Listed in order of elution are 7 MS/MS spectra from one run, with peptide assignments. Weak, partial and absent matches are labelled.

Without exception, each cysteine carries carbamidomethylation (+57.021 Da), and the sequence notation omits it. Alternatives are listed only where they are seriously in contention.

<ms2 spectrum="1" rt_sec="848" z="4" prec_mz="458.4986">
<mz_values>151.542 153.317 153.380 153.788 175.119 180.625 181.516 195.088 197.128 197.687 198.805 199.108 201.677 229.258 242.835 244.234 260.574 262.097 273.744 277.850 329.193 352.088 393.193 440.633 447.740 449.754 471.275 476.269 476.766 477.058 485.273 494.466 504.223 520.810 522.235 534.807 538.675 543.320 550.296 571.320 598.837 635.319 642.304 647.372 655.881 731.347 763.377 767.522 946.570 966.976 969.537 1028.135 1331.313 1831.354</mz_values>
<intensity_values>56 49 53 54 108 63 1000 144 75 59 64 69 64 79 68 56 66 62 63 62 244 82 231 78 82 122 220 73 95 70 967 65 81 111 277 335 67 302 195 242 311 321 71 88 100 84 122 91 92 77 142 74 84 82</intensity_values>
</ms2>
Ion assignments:
| m/z | ion |
|---|---|
| 175.119 | y1 |
| 195.088 | b2 |
| 329.193 | y3-64 |
| 393.193 | y3 |
| 449.754 | b8^2 |
| 476.269 | b9-18^2 |
| 485.273 | b9^2 |
| 504.223 | y4-18 |
| 522.235 | y4 |
| 534.807 | b10^2 |
| 571.320 | y5-64 |
| 598.837 | b11^2 |
| 635.319 | y5 |
| 763.377 | y6 |
| 969.537 | b9 |
Assignment: HGHLRPLSAVQLEAM[Oxidation]R (confidence 0.99)
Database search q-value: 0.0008; Protein: Uncharacterized protein (CHLRE_04g228550v5, A0A2K3DUU5); Neutral mass: 1829.965 Da

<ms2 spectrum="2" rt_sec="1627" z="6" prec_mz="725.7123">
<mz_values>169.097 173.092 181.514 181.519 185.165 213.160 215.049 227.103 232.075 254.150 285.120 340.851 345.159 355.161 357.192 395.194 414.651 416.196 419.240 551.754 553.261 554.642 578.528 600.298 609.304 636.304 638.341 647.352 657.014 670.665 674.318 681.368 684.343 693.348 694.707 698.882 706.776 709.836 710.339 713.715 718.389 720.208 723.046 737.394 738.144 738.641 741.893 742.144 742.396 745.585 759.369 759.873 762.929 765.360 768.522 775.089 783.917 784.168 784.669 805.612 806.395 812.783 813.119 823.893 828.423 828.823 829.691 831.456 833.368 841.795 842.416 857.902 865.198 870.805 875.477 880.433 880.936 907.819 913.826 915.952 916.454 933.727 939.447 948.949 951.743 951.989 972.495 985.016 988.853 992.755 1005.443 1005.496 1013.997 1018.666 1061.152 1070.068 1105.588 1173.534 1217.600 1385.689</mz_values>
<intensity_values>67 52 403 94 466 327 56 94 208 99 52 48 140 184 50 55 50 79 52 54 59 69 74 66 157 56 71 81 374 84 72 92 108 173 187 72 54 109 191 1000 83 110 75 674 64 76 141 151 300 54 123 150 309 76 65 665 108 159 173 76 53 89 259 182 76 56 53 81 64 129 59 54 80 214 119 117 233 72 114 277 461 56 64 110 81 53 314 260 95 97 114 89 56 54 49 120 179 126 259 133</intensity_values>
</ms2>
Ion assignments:
| m/z | ion |
|---|---|
| 169.097 | internal PA |
| 173.092 | internal TA |
| 185.165 | a2 |
| 213.160 | b2 |
| 227.103 | internal PE |
| 355.161 | internal PEQ |
| 395.194 | internal PAPE |
| 554.642 | y13^3 |
| 600.298 | b11-18^2 |
| 609.304 | b11^2 |
| 657.014 | y16^3 |
| 684.343 | b13-18^2 |
| 693.348 | b13^2 |
| 694.707 | y17^3 |
| 713.715 | y18^3 |
| 737.394 | y19^3 |
| 762.929 | y12^2 |
| 775.089 | y20^3 |
| 806.395 | b15^2 |
| 812.783 | y21^3 |
| 831.456 | y13^2 |
| 841.795 | y22^3 |
| 870.805 | y23^3 |
| 948.949 | b18-17^2 |
| 985.016 | y16^2 |
| 988.853 | y26^3 |
| 1013.997 | b19^2 |
| 1070.068 | y18^2 |
| 1105.588 | y19^2 |
| 1217.600 | b11 |
| 1385.689 | b13 |
Assignment: LVTAYATCHSLPAPEQSSLLAGLGYSHPEQLRQEVELRK (confidence 0.90)
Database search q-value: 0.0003; Protein: Uncharacterized protein (CHLRE_17g742000v5, A0A2K3CRU7); Neutral mass: 4348.230 Da

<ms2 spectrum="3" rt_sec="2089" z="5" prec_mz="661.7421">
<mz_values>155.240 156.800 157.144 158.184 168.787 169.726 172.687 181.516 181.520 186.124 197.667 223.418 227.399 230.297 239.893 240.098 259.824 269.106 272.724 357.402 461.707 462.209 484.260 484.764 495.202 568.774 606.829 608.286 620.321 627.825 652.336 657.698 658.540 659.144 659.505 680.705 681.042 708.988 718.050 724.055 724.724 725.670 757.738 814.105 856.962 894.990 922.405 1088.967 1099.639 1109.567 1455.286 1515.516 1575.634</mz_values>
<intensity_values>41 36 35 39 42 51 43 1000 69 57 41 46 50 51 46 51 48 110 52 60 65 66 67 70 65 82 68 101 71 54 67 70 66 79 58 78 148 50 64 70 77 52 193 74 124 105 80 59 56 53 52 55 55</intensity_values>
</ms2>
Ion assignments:
| m/z | ion |
|---|---|
| 269.106 | b2 |
| 461.707 | b8^2 |
| 462.209 | b8^2 13C |
| 484.260 | y8^2 |
| 484.764 | y8^2 13C |
| 495.202 | b4 |
| 568.774 | b10^2 |
| 608.286 | b5 |
| 620.321 | y5 |
| 680.705 | y19^3 |
| 681.042 | y19^3 13C |
| 814.105 | y23^3 |
| 856.962 | y15^2 |
| 922.405 | b8 |
Assignment: HMPEIEQGLTEAAGKPVTISFTPHLINMSR (confidence 0.90)
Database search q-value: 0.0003; Protein: Probable N-acetyl-gamma-glutamyl-phosphate reductase, chloroplastic (CHLRE_03g146187v5, A8J2X6); Neutral mass: 3303.674 Da

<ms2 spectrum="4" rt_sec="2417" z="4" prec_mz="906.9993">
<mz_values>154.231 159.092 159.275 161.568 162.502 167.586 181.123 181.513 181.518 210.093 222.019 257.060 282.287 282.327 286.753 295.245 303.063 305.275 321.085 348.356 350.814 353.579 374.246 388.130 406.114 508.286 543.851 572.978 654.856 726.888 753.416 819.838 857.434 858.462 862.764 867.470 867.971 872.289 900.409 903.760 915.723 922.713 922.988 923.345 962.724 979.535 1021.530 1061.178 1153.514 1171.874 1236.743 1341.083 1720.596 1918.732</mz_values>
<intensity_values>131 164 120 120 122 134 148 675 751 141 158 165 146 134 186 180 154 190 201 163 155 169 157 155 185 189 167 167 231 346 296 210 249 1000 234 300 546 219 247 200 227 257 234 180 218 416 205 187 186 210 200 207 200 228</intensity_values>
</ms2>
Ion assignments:
| m/z | ion |
|---|---|
| 508.286 | y15^3 |
| 654.856 | y13^2 |
| 753.416 | y15-17^2 |
| 857.434 | b10 |
| 858.462 | y18-18^2 |
| 867.470 | y18^2 |
| 867.971 | y18^2 13C |
| 922.988 | y19-17^2 |
| 979.535 | y20-17^2 |
Assignment: SPGGSGTTVLPISAGLGVVLQPGGTLPPGAVTTRPAADR (confidence 0.60)
Neutral mass: 3623.968 Da

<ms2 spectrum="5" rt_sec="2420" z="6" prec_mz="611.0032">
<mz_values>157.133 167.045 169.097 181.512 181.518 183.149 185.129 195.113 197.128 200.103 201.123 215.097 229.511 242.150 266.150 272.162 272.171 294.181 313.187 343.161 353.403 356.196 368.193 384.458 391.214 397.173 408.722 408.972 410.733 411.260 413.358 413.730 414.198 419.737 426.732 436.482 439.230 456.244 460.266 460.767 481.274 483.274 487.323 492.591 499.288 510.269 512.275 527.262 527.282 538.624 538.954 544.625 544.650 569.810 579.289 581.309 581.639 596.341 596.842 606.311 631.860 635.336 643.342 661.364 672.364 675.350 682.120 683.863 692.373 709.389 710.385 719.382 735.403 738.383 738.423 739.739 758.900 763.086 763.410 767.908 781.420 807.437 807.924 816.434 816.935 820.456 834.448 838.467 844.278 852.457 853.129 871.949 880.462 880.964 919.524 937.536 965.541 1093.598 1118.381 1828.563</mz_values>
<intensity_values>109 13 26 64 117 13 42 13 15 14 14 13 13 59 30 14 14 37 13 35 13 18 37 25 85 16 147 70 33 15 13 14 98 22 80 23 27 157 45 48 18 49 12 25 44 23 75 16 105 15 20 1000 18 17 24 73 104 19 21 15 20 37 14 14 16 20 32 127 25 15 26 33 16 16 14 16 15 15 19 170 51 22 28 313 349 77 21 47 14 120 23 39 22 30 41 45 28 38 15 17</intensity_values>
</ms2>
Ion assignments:
| m/z | ion |
|---|---|
| 157.133 | a2 |
| 169.097 | internal PA |
| 185.129 | b2 |
| 195.113 | internal PP |
| 197.128 | internal VP |
| 200.103 | internal AQ |
| 201.123 | internal TV |
| 242.150 | internal LQ |
| 266.150 | internal PPA |
| 272.162 | internal ASL |
| 272.171 | y2 |
| 313.187 | internal ALQ |
| 343.161 | internal IND |
| 368.193 | internal PAAQ |
| 397.173 | b4-17 |
| 411.260 | internal PITV |
| 414.198 | b4 |
| 439.230 | internal PAAQA |
| 456.244 | y12^3 |
| 499.288 | a5 |
| 510.269 | internal PAAQAA |
| 512.275 | y14^3 |
| 527.282 | b5 |
| 544.625 | y15^3 |
| 635.336 | y11^2 |
| 672.364 | y19^3 |
| 675.350 | y12-17^2 |
| 683.863 | y12^2 |
| 719.382 | y13^2 |
| 758.900 | y14-18^2 |
| 767.908 | y14^2 |
| 807.437 | y15-18^2 |
| 807.924 | y15-17^2 |
| 816.434 | y15^2 |
| 816.935 | y15^2 13C |
| 820.456 | b8-18 |
| 838.467 | b8 |
| 871.949 | y16-17^2 |
| 880.462 | y16^2 |
| 880.964 | y16^2 13C |
| 919.524 | b9-18 |
| 937.536 | b9 |
Assignment: AINDLPITVPAAQAASLAALQPPAPPTSSRPESRPR (confidence 0.90)
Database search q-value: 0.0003; Protein: Uncharacterized protein (CHLRE_11g475600v5, A0A2K3D8B9); Neutral mass: 3659.976 Da

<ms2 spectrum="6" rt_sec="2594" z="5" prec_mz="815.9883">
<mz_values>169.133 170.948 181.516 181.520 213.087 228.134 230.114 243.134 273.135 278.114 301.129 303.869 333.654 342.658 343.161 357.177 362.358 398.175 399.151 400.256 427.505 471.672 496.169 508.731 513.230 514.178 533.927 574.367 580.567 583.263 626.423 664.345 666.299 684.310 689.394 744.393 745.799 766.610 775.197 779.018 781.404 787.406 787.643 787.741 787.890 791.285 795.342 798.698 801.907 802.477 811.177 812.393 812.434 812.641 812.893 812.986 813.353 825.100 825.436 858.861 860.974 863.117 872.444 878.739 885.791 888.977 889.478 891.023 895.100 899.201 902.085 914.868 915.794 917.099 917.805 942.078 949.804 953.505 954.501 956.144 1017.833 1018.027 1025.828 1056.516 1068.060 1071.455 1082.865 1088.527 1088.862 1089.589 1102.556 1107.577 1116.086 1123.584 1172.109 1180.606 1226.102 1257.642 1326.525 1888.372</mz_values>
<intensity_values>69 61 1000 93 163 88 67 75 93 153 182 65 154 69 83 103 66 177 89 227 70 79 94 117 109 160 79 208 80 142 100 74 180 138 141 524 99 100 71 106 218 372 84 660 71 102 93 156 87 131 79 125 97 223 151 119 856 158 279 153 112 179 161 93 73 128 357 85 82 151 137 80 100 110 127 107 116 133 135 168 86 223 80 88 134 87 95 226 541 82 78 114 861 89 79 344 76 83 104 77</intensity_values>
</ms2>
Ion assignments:
| m/z | ion |
|---|---|
| 213.087 | internal PD |
| 228.134 | internal NI |
| 230.114 | internal QT |
| 243.134 | internal IE |
| 273.135 | a2 |
| 278.114 | internal YN |
| 301.129 | b2 |
| 333.654 | b6-18^2 |
| 342.658 | b6^2 |
| 357.177 | internal NIE |
| 399.151 | internal EPDG |
| 400.256 | internal TGLK |
| 513.230 | internal PGQTE |
| 514.178 | internal PDGED |
| 574.367 | y5 |
| 583.263 | b5 |
| 666.299 | b6-18 |
| 684.310 | b6 |
| 689.394 | y6 |
| 744.393 | y19^3 |
| 787.406 | y20^3 |
| 787.741 | y20^3 13C |
| 795.342 | b7-18 |
| 802.477 | y7 |
| 812.393 | p-18^5 |
| 813.353 | b7 |
| 825.100 | y21^3 |
| 825.436 | y21^3 13C |
| 858.861 | b15^2 |
| 863.117 | y22^3 |
| 888.977 | y15^2 |
| 914.868 | b16-17^2 |
| 953.505 | y16^2 |
| 1017.833 | y26^3 |
| 1018.027 | y17^2 |
| 1088.527 | y28^3 |
| 1088.862 | y28^3 13C |
| 1107.577 | y19-17^2 |
| 1116.086 | y19^2 |
| 1180.606 | y20^2 |
| 1326.525 | b12 |
Assignment: HYPGQTEPDGEDYNIEPVEEGPRPFFCLLDTGLKR (confidence 0.99)
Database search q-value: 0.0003; Protein: Large ribosomal subunit protein uL18 C-terminal eukaryotes domain-containing protein (CHLRE_14g621450v5, A8HP55); Neutral mass: 4074.905 Da

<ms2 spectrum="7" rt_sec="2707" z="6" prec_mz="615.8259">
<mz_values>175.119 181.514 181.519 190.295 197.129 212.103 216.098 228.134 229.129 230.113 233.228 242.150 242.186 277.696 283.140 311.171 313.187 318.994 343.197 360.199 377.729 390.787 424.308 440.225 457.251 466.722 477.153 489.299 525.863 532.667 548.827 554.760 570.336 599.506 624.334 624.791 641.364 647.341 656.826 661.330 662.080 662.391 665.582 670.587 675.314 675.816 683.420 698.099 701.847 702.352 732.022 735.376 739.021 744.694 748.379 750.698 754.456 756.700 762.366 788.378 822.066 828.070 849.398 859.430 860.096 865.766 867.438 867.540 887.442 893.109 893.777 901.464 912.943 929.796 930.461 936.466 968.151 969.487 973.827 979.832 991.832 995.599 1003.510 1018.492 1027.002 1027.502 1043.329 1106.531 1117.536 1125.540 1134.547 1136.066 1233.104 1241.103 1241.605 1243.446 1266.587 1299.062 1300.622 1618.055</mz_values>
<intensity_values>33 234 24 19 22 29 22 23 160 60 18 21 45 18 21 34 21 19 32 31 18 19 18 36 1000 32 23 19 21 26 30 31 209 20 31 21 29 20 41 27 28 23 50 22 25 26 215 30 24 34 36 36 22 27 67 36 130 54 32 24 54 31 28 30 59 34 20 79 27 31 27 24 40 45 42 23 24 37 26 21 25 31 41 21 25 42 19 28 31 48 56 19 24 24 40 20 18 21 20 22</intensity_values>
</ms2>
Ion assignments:
| m/z | ion |
|---|---|
| 175.119 | y1 |
| 212.103 | internal PN |
| 216.098 | internal GTG |
| 228.134 | internal NL |
| 229.129 | y4^2 |
| 230.113 | internal TQ |
| 242.150 | internal QL |
| 242.186 | b2 |
| 283.140 | internal PNA |
| 313.187 | internal QLA |
| 343.197 | internal LTQ |
| 360.199 | y3 |
| 377.729 | y7^2 |
| 440.225 | y4-17 |
| 457.251 | y4 |
| 466.722 | b8-18^2 |
| 548.827 | y10^2 |
| 554.760 | b10^2 |
| 570.336 | y5 |
| 624.791 | b12-18^2 |
| 647.341 | b5 |
| 662.391 | y12^2 |
| 675.314 | b13-18^2 |
| 675.816 | b13-18^2 13C |
| 683.420 | y6 |
| 754.456 | y7 |
| 756.700 | b22^3 |
| 762.366 | b6 |
| 849.398 | b7 |
| 867.540 | y8 |
| 912.943 | b17^2 |
| 969.487 | b18^2 |
| 995.599 | y9 |
| 1018.492 | b19-17^2 |
| 1027.002 | b19^2 |
| 1027.502 | b19^2 13C |
| 1125.540 | b22-18^2 |
| 1134.547 | b22^2 |
| 1241.103 | b24^2 |
| 1241.605 | b24^2 13C |
| 1266.587 | b12 |
Assignment: IKEFEDSTGTGTTISKEIDTGGVNLTQLALLPNAR (confidence 0.99)
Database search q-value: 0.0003; Protein: Uncharacterized protein (CHLRE_04g217914v5, A0A2K3DTF4); Neutral mass: 3688.912 Da

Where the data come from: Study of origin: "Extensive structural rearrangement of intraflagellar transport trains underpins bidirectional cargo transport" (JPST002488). The biological source of the sample is Chlamydomonas reinhardtii. Sample conditions: strain: CC-4422 (dhc1b-3, mt+); genotype: dhc1b-3 temperature-sensitive dynein-2 heavy chain mutant; material: cilia; treatment: 34 °C for 10 hours, in situ DSSO cross-linking; medium: Tris-acetate-phosphate (TAP); extract: DSSO cross-linked peptides, size exclusion chromatography fraction; fraction: SEC B2. The digesting enzyme was trypsin. Instrument of acquisition: Orbitrap Eclipse.